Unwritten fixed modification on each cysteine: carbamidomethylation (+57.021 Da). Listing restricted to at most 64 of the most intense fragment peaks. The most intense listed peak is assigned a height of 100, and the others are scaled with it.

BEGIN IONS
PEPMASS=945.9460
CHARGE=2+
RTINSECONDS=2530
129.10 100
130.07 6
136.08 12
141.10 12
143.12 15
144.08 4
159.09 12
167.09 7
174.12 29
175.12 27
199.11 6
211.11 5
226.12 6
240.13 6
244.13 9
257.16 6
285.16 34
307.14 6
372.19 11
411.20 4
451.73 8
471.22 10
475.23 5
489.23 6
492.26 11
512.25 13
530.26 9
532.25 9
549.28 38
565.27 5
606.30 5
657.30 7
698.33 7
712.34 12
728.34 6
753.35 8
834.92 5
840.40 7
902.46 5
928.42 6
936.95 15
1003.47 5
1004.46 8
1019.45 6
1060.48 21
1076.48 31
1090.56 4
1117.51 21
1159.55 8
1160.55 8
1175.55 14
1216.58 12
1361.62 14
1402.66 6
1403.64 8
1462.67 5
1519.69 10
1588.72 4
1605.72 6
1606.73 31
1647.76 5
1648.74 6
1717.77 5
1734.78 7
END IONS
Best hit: (carb)-IQSGAWVCYQYPGYR
How sure: 40%
Precursor neutral mass: 1889.877 Da
Labelled peaks: y1 (175.12), y4 (492.26), y11 (1462.67), y12 (1519.69), y13 (1606.73), y14 (1734.78), b2 (285.16), b3 (372.19), y4-NH3 (475.23), y13-H2O (1588.72), y14-NH3 (1717.77), b4-H2O (411.20), a1 (129.10), a2 (257.16), imm(Y) (136.08), imm(W) (159.09)

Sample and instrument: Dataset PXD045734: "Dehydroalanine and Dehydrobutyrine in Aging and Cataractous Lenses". Source organism: Homo sapiens. Sample conditions: material: lens fiber cells; extract: urea-insoluble fraction; lens region: inner nucleus. Digestion: trypsin. The peptide ions were fragmented by HCD; the mass spectrometer was Q Exactive.